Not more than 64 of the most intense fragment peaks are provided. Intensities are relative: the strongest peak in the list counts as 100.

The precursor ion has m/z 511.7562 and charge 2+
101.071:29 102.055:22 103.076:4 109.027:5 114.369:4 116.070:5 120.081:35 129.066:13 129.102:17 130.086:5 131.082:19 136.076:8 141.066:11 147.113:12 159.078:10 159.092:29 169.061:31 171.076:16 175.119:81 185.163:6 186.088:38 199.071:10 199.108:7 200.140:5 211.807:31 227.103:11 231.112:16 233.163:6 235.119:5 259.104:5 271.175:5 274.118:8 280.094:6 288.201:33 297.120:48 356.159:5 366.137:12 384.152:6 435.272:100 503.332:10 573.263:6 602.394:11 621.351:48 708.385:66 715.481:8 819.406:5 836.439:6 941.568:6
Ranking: {"EGQSWFLR": 0.99}
PTMs: none; Calculated mass: 1021.4981 Da; Intensity explained: 68%; Bonds covered: 6 of 7; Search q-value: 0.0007; Source protein: Ribosome maturation factor RimP (rimP, P32726); Position in protein: 32-39; Neutral mass: 1021.498 Da; Residues the ladder does not order: E1-G2
Assigned peaks: 101.071: imm(Q); 102.055: a1; 120.081: imm(F); 159.078: a2; 159.092: imm(W); 169.061: b2-H2O; 175.119: y1; 186.088: int. GQ; 271.175: y2-NH3; 274.118: int. SW; 288.201: y2; 297.120: b3-H2O; 384.152: b4-H2O; 435.272: y3; 621.351: y4; 708.385: y5; 819.406: y6-NH3; 836.439: y6

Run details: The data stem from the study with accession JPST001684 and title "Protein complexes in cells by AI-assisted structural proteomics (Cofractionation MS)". The sample derives from Bacillus subtilis subsp. subtilis str. 168. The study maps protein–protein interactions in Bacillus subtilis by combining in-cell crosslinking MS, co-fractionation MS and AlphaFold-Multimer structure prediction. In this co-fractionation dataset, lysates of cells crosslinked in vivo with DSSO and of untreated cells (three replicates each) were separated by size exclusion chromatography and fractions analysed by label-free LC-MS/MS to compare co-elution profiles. Sample details: strain: 168. Cleaved with trypsin. Mass spectrometer used: Q Exactive.